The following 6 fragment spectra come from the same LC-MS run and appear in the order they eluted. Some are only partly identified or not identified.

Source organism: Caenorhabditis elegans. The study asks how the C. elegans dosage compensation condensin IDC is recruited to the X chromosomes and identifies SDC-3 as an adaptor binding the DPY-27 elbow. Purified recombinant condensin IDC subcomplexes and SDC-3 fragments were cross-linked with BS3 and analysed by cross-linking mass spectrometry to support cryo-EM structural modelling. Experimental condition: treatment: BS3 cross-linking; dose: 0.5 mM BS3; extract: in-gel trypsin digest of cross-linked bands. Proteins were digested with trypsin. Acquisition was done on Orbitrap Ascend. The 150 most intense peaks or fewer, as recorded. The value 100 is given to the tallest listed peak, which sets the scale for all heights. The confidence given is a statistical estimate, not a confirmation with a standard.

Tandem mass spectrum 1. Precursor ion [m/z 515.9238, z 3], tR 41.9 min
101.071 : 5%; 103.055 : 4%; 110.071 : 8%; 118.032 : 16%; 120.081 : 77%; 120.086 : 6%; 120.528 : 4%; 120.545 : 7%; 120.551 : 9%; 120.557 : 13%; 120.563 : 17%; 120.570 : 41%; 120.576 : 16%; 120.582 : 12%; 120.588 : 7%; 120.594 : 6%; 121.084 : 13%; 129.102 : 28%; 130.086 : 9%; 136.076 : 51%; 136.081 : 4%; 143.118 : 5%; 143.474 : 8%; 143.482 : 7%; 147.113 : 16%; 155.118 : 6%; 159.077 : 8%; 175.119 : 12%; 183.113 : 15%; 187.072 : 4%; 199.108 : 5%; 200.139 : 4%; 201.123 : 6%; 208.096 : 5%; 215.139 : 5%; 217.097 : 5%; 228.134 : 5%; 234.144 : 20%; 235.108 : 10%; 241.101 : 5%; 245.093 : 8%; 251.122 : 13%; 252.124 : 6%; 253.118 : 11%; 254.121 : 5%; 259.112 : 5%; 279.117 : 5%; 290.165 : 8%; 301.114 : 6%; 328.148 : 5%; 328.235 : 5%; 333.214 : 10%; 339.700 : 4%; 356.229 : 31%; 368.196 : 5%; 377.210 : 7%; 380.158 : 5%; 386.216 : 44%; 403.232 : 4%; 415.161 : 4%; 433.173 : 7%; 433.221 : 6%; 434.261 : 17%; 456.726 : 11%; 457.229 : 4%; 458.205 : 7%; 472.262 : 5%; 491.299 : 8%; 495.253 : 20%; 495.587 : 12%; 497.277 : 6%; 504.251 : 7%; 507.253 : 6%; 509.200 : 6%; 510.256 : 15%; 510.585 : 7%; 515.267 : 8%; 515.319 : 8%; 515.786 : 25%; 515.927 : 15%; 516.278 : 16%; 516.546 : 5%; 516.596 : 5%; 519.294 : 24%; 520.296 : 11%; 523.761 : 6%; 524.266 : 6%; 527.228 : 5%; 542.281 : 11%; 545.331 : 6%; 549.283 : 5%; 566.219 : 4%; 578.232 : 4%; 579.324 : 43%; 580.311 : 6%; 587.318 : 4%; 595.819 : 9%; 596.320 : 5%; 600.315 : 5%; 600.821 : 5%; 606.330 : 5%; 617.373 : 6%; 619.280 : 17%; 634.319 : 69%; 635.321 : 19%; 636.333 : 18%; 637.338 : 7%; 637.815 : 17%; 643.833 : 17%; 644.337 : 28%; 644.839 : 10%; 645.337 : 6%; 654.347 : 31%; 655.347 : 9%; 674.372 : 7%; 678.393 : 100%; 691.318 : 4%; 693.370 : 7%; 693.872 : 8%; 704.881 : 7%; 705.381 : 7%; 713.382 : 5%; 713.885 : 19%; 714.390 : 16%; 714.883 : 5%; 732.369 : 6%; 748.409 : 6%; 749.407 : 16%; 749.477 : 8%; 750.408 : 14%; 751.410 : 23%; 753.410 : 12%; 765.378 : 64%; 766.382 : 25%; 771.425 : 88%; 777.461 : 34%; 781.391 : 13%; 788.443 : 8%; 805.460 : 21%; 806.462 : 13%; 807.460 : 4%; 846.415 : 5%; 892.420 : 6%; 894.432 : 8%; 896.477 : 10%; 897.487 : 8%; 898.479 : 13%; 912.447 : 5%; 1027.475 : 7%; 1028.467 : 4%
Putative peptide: unknown

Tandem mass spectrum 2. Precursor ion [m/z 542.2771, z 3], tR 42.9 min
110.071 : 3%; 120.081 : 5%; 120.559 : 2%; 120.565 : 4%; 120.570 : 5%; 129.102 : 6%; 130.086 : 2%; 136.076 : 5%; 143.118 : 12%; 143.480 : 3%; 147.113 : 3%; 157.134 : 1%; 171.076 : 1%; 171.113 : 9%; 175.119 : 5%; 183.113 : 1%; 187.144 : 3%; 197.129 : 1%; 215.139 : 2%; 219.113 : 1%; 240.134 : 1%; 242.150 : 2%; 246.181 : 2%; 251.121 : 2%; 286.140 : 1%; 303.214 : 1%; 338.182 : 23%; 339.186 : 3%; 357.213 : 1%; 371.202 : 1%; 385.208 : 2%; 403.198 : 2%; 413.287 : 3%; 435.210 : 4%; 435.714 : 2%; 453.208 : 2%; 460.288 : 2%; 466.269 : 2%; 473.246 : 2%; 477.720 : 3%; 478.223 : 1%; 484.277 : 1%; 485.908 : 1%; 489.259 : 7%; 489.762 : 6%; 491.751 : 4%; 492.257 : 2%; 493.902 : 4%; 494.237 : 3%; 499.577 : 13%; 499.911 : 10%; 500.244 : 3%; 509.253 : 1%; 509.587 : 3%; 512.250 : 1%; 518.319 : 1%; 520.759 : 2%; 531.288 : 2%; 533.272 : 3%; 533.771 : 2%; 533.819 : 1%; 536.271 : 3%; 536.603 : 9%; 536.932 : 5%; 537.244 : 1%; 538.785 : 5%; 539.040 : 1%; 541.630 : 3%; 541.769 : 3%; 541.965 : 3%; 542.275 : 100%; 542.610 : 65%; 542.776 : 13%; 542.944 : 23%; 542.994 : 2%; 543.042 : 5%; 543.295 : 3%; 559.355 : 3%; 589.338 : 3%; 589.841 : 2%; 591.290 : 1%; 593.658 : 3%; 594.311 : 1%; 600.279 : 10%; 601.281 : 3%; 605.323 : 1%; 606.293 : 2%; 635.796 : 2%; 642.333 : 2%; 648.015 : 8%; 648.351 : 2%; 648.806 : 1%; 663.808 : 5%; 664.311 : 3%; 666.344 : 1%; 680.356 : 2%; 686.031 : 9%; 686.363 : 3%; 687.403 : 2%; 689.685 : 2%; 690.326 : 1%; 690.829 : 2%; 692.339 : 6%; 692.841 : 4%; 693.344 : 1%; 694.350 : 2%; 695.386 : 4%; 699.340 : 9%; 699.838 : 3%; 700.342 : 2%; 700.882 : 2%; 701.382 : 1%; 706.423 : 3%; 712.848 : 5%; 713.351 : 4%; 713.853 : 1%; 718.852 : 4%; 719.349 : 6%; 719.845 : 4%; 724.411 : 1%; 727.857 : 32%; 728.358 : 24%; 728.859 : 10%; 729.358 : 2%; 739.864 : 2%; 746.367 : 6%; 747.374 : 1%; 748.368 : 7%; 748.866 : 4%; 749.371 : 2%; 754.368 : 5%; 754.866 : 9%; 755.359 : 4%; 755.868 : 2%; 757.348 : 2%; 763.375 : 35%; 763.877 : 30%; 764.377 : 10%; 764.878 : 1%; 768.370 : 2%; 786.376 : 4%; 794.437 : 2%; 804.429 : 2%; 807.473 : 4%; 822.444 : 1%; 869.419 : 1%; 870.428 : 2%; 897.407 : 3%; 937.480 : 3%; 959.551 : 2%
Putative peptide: VAALEQFSNLRPNK and a potassium ion in place of a proton (+37.956 Da), position not fixed by the fragments, 0.40
Peak assignments: prec+++ = 542.275, prec+++ M+1 = 542.610, y13++ = 763.375, y12++ = 727.857, y13++ M+1 = 763.877, y12++ M+1 = 728.358, prec+++ M+2 = 542.944, a2+ = 143.118, y13++ M+2 = 764.377, y12++ M+2 = 728.859, prec-NH3+++ = 536.603, y13-NH3++ = 754.866, b2+ = 171.113, y1-H2O+ = 129.102, y11++ = 692.339, y12-NH3++ = 719.349, y13-H2O++ = 754.368, imm(F) = 120.081, y11++ M+1 = 692.841, y12-H2O++ = 718.852, y12-NH3++ M+1 = 719.845, prec-H2O+++ = 536.271, y1+ = 147.113, b3+ = 242.150, b13++ = 739.864, y10++ = 635.796, y1-NH3+ = 130.086, y12++ M+3 = 729.358, y11++ M+2 = 693.344, y6-NH3+ = 724.411, y13++ M+3 = 764.878, y13+++ = 509.253

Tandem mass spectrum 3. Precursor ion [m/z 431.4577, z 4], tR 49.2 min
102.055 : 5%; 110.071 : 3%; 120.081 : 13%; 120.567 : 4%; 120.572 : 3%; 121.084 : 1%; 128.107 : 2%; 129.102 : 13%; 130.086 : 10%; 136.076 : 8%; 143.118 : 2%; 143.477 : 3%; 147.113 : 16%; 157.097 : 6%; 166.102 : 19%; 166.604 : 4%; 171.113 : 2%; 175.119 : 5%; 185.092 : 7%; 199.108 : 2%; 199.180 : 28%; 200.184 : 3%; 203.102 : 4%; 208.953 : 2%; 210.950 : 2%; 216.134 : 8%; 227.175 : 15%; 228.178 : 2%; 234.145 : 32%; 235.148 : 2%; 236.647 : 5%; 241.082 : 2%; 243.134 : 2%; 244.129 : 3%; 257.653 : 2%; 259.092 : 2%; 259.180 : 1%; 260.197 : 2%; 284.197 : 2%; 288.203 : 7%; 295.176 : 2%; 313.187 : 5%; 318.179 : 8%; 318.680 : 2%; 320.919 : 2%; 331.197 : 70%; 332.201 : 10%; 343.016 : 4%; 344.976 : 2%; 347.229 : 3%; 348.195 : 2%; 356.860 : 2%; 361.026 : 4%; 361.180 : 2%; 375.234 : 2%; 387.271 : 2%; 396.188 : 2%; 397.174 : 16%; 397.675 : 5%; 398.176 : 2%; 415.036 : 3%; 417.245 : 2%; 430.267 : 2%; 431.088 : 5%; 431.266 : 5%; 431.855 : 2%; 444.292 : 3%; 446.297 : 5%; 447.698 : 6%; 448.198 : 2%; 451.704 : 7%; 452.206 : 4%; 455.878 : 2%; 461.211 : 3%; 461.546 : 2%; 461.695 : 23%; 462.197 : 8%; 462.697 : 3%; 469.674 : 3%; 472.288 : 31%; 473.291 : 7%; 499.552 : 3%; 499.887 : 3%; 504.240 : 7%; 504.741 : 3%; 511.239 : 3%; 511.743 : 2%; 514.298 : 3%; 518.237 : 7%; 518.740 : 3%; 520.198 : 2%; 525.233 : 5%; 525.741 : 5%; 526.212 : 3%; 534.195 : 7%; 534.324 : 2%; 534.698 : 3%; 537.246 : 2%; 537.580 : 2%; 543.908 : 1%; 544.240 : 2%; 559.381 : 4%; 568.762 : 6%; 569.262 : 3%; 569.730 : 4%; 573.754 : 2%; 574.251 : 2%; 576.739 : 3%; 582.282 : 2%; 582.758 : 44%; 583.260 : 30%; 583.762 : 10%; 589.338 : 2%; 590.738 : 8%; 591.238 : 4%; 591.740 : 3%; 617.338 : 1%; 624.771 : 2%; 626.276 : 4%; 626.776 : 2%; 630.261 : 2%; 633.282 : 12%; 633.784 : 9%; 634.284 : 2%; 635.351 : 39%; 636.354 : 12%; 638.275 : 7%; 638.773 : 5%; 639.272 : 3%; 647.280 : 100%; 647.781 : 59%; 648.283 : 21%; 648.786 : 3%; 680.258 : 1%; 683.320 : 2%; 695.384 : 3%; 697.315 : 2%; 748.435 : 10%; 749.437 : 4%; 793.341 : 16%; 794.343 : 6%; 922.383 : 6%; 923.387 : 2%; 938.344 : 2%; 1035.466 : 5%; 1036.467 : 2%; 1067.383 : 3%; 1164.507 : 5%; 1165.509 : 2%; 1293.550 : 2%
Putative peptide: ILGLNEDEIEEVPSK, carrying a calcium ion in place of two protons (+37.947 Da) at an undetermined site, 0.90
Peak assignments: y3+ = 331.197, y2+ = 234.145, a2+ = 199.180, y3++ = 166.102, y1+ = 147.113, b7+ = 793.341, b2+ = 227.175, y1-H2O+ = 129.102, y1-NH3+ = 130.086, y3+ M+1 = 332.201, y2-H2O+ = 216.134, b7+ M+1 = 794.343, b8+ = 922.383, y3-H2O++ = 157.097, imm(E) = 102.055, y3-H2O+ = 313.187, b9+ = 1035.466, b10+ = 1164.507, y3++ M+1 = 166.604, a2+ M+1 = 200.184, b10+ M+1 = 1165.509, b9+ M+1 = 1036.467, y2+ M+1 = 235.148, b3+ = 284.197, b11+ = 1293.550, b8+ M+1 = 923.387, b2+ M+1 = 228.178

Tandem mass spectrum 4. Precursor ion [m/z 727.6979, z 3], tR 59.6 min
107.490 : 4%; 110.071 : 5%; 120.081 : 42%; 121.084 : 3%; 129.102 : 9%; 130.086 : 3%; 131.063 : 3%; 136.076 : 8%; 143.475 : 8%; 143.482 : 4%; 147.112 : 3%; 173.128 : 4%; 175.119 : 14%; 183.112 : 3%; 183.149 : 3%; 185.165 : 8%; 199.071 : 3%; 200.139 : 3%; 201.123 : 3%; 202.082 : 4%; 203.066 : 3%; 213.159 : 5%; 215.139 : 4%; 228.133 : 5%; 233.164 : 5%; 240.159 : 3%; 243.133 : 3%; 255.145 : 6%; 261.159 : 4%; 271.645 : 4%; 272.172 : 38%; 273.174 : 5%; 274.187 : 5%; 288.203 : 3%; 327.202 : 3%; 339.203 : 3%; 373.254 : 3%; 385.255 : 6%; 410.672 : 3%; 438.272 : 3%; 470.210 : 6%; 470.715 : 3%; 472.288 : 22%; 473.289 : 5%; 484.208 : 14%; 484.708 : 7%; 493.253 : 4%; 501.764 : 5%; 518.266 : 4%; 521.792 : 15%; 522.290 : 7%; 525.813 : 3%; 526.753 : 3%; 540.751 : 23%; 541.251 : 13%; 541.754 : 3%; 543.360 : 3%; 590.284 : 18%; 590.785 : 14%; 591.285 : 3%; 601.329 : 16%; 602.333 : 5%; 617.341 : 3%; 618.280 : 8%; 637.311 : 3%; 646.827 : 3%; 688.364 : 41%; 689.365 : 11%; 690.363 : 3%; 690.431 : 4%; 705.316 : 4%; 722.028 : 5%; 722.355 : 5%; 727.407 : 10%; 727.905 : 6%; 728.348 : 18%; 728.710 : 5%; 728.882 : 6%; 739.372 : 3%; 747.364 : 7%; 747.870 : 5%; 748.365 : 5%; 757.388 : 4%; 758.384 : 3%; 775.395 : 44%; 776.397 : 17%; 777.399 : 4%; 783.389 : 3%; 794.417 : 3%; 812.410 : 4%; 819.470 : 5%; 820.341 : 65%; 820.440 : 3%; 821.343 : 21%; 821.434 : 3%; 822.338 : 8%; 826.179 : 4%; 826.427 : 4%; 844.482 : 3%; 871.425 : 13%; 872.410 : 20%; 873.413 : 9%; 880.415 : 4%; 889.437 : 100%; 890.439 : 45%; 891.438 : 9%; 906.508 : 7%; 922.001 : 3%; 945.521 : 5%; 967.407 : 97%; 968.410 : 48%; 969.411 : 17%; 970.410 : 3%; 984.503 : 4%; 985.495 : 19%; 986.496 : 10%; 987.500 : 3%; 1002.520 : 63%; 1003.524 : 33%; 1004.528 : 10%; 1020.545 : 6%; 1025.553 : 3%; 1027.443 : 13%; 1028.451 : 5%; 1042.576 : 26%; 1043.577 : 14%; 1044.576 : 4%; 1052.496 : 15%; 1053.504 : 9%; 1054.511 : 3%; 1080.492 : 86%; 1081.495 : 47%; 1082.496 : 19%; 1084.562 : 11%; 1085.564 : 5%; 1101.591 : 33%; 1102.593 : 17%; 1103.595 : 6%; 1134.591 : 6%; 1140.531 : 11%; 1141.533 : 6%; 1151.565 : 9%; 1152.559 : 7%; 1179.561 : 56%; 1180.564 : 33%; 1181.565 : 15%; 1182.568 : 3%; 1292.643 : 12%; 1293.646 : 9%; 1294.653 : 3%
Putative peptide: [Carbamidomethyl]-RSWMSDFIVLNSSESLPR, 0.30; or RSWM[Carbamidomethyl]SDFIVLNSSESLPR, 0.25
Peak assignments (top candidate): y8+ = 889.437, b7+ = 967.407, b8+ = 1080.492, b6+ = 820.341, y9+ = 1002.520, b9+ = 1179.561, b7+ M+1 = 968.410, b8+ M+1 = 1081.495, y8+ M+1 = 890.439, y7+ = 775.395, imm(F) = 120.081, y6+ = 688.364, y2+ = 272.172, y10+ = 1101.591, y9+ M+1 = 1003.524, b9+ M+1 = 1180.564, b8++ = 540.751, y4+ = 472.288, b6+ M+1 = 821.343, y8-NH3+ = 872.410, y9-NH3+ = 985.495, b8+ M+2 = 1082.496, b9++ = 590.284, y10+ M+1 = 1102.593, y7+ M+1 = 776.397, b7+ M+2 = 969.411, y5+ = 601.329, a8+ = 1052.496, b9+ M+2 = 1181.565, b9++ M+1 = 590.785, y1+ = 175.119, b7++ = 484.208, y8-H2O+ = 871.425, b8++ M+1 = 541.251, b10+ = 1292.643, y6+ M+1 = 689.365, y10-NH3+ = 1084.562, y9-NH3+ M+1 = 986.496, y9+ M+2 = 1004.528, y8-NH3+ M+1 = 873.413, a8+ M+1 = 1053.504, b10+ M+1 = 1293.646, a9+ = 1151.565, y8+ M+2 = 891.438, b4+ = 618.280, IV-CO internal = 185.165, b7++ M+1 = 484.708, a9+ M+1 = 1152.559, b12++ = 747.364, y3+ = 385.255, y10+ M+2 = 1103.595, b3-NH3+ = 470.210, y2-NH3+ = 255.145, b12++ M+1 = 747.870, y2+ M+1 = 273.174, y4-NH3++ = 228.133, IV internal = 213.159, y4+ M+1 = 473.289, b12++ M+2 = 748.365, y5+ M+1 = 602.333, y10-NH3+ M+1 = 1085.564, FI-CO internal = 233.164, y9++ = 501.764, y9-H2O+ = 984.503, FI internal = 261.159, y7+ M+2 = 777.399, b5+ = 705.316, SL-CO internal = 173.128, y9-NH3++ = 493.253, y7-H2O+ = 757.388, NS internal = 202.082, b9++ M+2 = 591.285, SL internal = 201.123, b10+ M+2 = 1294.653, y9-NH3+ M+2 = 987.500, VLN internal = 327.202, b9+ M+3 = 1182.568, y6+ M+2 = 690.363, b10++ = 646.827, b6++ = 410.672, imm(F) M+1 = 121.084, a8+ M+2 = 1054.511, SL-H2O internal = 183.112, b8++ M+2 = 541.754, b7+ M+3 = 970.410, SD internal = 203.066

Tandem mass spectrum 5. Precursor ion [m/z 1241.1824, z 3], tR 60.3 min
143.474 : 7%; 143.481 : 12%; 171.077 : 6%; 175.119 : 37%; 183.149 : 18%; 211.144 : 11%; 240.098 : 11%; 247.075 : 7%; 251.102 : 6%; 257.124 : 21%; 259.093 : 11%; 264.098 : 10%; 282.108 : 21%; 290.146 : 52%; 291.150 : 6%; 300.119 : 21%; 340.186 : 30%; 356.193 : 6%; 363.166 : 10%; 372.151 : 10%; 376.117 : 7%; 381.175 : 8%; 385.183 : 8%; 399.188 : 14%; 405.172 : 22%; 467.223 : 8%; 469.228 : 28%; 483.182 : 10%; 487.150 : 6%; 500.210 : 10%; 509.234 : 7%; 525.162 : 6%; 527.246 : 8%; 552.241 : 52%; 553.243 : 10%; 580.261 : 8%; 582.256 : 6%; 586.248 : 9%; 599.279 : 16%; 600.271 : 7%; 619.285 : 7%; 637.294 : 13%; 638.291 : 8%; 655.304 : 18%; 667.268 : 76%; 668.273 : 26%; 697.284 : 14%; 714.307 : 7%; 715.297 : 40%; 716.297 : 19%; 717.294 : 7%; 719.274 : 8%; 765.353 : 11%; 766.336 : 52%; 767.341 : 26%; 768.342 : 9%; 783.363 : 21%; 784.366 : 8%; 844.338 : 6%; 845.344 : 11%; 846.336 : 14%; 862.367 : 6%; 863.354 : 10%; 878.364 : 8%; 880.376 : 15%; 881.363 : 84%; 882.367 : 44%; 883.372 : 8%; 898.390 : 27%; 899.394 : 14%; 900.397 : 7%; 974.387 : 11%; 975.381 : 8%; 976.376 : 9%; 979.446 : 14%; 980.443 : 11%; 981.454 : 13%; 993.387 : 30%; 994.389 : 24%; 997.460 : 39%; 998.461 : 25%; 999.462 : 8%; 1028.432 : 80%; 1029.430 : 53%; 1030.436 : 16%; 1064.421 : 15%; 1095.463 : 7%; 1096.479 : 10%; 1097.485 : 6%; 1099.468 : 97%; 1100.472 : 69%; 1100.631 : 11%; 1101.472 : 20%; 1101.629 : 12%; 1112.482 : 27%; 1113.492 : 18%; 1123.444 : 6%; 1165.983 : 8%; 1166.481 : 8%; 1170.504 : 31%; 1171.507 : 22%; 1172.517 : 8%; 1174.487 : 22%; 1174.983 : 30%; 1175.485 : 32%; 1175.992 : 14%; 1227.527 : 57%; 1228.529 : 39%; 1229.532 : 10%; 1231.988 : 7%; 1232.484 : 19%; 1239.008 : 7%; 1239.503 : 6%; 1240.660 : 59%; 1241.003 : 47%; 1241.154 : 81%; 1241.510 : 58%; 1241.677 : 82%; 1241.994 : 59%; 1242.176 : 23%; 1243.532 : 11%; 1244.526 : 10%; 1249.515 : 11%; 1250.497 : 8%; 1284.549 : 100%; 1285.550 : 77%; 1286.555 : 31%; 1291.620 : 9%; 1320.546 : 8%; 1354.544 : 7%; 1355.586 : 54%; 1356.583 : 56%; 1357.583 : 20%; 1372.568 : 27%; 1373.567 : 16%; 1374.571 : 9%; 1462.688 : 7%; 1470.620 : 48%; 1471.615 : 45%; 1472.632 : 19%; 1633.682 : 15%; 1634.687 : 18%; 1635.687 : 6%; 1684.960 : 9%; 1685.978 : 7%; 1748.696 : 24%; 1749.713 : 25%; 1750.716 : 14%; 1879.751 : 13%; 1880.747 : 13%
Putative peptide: [Dimethyl]-EQVQQQDVDM[Oxidation]EPIEEMDYDAGGAAFDVDFDDR, 0.90
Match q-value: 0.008
Peak assignments: y12+ = 1284.549, y9+ = 1099.468, y7+ = 881.363, y8+ = 1028.432, y12+ M+1 = 1285.550, y5+ = 667.268, y9+ M+1 = 1100.472, y11+ = 1227.527, b11-H2O+ = 1356.583, y13+ = 1355.586, y8+ M+1 = 1029.430, y2+ = 290.146, y4+ = 552.241, y6+ = 766.336, y14+ = 1470.620, y14+ M+1 = 1471.615, y7+ M+1 = 882.367, PIEEMD internal = 715.297, y11+ M+1 = 1228.529, y1+ = 175.119, y21++ M+2 = 1175.485, y10+ = 1170.504, y12+ M+2 = 1286.555, EPI internal = 340.186, y21++ M+1 = 1174.983, EPIE internal = 469.228, y6+ M+1 = 767.341, y5+ M+1 = 668.273, y16+ M+1 = 1749.713, y16+ = 1748.696, y3+ = 405.172, y10+ M+1 = 1171.507, y21++ = 1174.487, QQ internal = 257.124, y9+ M+2 = 1101.472, b11-H2O+ M+1 = 1357.583, PIEEMD internal M+1 = 716.297, PI-CO internal = 183.149, y15+ M+1 = 1634.687, y8+ M+2 = 1030.436, y15+ = 1633.682, y21++ M+3 = 1175.992, y16+ M+2 = 1750.716, y17+ = 1879.751, y17+ M+1 = 1880.747, EE internal = 259.093, PI internal = 211.144, QQD internal = 372.151, QQQD internal = 500.210, y4+ M+1 = 553.243, y11+ M+2 = 1229.532, y7-H2O+ = 863.354, y6+ M+2 = 768.342, y10+ M+2 = 1172.517, y7+ M+2 = 883.372, QQQ internal = 385.183, y21-NH3++ = 1165.983, y21-NH3++ M+1 = 1166.481, PIEEM internal = 600.271, y22++ = 1239.008, EMD internal = 376.117, PIEEMD internal M+2 = 717.294, MD internal = 247.075, y22++ M+1 = 1239.503, y15+ M+2 = 1635.687, y2+ M+1 = 291.150, QVQ internal = 356.193, MDYD internal = 525.162

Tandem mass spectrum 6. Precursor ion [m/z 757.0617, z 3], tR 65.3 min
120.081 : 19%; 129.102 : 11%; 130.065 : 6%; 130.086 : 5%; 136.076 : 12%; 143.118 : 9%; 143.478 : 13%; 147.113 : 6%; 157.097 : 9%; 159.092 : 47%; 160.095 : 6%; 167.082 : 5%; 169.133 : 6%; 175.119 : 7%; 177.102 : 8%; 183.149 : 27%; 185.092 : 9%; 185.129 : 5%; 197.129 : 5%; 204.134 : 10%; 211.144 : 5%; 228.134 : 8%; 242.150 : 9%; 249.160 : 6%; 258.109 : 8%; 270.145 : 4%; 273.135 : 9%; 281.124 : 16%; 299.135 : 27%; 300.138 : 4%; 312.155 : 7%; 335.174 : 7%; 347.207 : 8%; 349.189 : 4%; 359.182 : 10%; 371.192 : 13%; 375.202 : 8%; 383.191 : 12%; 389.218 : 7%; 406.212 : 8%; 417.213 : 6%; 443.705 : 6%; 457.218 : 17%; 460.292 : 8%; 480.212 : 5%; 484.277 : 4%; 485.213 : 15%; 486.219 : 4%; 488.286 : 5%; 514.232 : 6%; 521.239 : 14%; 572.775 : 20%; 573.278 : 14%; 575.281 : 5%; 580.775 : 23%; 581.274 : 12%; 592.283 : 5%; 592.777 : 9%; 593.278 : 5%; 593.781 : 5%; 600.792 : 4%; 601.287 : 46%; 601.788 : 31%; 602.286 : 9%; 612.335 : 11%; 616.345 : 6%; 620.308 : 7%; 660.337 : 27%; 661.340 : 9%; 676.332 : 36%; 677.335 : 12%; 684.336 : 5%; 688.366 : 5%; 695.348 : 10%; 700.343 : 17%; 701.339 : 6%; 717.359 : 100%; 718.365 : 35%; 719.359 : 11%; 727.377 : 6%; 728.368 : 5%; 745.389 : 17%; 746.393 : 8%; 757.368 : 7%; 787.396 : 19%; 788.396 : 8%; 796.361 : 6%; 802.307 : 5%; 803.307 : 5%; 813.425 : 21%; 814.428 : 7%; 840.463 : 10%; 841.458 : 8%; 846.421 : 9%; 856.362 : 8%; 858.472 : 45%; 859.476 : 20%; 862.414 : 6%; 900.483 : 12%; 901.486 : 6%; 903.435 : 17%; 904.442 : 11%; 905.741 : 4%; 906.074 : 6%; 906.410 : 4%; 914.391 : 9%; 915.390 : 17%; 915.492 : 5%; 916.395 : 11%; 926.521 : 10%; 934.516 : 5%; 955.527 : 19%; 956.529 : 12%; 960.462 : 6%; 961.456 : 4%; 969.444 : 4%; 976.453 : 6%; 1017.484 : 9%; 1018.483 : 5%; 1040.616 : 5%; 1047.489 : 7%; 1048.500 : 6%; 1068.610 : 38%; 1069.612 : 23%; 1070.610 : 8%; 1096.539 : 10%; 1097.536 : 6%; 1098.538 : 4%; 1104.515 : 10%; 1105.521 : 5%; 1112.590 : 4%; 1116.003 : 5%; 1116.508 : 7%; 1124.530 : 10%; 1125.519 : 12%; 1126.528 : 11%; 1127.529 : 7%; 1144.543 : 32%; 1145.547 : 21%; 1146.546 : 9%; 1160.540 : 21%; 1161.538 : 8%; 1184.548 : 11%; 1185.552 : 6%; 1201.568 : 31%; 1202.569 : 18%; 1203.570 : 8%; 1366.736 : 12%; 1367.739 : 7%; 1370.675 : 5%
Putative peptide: GLGFLQEIPIPSNWPVDAM[Carbamidomethyl]K, 0.70
Peak assignments: y6+ = 717.359, imm(W) = 159.092, y10++ = 601.287, b8+ = 858.472, b10+ = 1068.610, y6+ M+1 = 718.365, y10++ M+1 = 601.788, y10+ = 1201.568, IP-CO internal = 183.149, PSN internal = 299.135, b10+ M+1 = 1069.612, b8+ M+1 = 859.476, b9+ = 955.527, imm(F) = 120.081, y10+ M+1 = 1202.569, y7+ = 903.435, b7+ = 745.389, PSN-H2O internal = 281.124, PSNW internal = 485.213, y4+ = 521.239, LQE internal = 371.192, PVDA internal = 383.191, b13+ = 1366.736, b9+ M+1 = 956.529, y7+ M+1 = 904.442, y1-H2O+ = 129.102, y10-NH3+ = 1184.548, y6++ = 359.182, y9+ = 1104.515, b8-H2O+ = 840.463, PIPSNW internal = 695.348, y8+ = 1017.484, y10-NH3++ = 592.777, y10++ M+2 = 602.286, PS-CO internal = 157.097, PS internal = 185.092, a2+ = 143.118, LQ internal = 242.150, b3+ = 228.134, b7+ M+1 = 746.393, b4+ = 375.202, y3+ = 406.212, QE internal = 258.109, b10+ M+2 = 1070.610, y10+ M+2 = 1203.570, a4+ = 347.207, a5+ = 460.292, y2+ = 335.174, PVD internal = 312.155, y5+ = 620.308, FLQ internal = 389.218, b13+ M+1 = 1367.739, y10-NH3+ M+1 = 1185.552, b7-H2O+ = 727.377, imm(W) M+1 = 160.095, b6+ = 616.345, y1+ = 147.113, PV-CO internal = 169.133, b5+ = 488.286, PS-H2O internal = 167.082, IP internal = 211.144, y10-NH3++ M+1 = 593.278, y8+ M+1 = 1018.483, y10-H2O++ = 592.283, y1-NH3+ = 130.086, y10-NH3++ M+2 = 593.781, PV internal = 197.129, b7-NH3+ = 728.368, y9+ M+1 = 1105.521, a10+ = 1040.616, LQEI internal = 484.277, PSN internal M+1 = 300.138, PSNW internal M+1 = 486.219